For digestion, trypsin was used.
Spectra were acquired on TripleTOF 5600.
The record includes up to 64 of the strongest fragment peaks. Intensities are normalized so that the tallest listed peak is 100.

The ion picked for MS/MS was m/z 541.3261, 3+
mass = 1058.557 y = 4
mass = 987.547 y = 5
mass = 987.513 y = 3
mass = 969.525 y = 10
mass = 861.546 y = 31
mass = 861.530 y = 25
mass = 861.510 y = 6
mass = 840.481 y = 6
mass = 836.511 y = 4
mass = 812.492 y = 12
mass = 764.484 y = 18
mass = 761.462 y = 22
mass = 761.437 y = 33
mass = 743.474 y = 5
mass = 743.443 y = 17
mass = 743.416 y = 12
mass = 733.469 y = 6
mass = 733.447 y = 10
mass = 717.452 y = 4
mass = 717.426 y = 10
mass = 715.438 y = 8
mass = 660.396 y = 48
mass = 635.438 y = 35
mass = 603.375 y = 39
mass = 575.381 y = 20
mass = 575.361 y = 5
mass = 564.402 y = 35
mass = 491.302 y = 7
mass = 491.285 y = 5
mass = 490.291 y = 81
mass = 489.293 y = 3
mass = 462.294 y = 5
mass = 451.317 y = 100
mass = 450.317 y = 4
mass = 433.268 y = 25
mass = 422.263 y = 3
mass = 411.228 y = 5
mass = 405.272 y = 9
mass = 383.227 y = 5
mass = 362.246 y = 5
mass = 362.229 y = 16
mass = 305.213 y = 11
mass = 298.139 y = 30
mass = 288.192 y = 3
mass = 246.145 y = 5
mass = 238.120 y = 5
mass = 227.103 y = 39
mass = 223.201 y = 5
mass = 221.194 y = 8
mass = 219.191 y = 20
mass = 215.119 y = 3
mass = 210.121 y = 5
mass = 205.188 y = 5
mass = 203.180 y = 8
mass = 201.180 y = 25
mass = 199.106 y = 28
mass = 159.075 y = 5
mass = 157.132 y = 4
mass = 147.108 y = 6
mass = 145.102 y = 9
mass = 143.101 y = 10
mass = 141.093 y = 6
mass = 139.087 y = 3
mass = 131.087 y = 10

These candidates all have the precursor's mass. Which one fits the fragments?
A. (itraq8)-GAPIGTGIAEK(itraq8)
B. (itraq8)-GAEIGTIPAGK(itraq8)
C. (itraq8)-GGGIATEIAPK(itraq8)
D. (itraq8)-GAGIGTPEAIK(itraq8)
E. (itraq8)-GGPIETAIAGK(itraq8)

Candidate D. In terms of matched b and y ions, the counts are 5 for A, 3 for B, 5 for C, 12 for D and 2 for E.

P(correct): 99%
Marked peaks: 159.08: internal GT, 199.11: internal TP, 227.10: internal PE, 298.14: internal PEA, 305.21: intact tag, 362.23: b(1), 405.27: a(2), 422.26: y(5)-H2O(2+), 433.27: b(2), 451.32: y(1), 462.29: a(3), 490.29: b(3), 564.40: y(2), 575.38: a(4), 603.38: b(4), 635.44: y(3), 660.40: b(5), 733.45: a(6), 743.44: b(6)-H2O, 761.44: b(6), 764.48: y(4), 840.48: b(7)-H2O, 861.53: y(5), 969.53: b(8)-H2O, 987.55: b(8)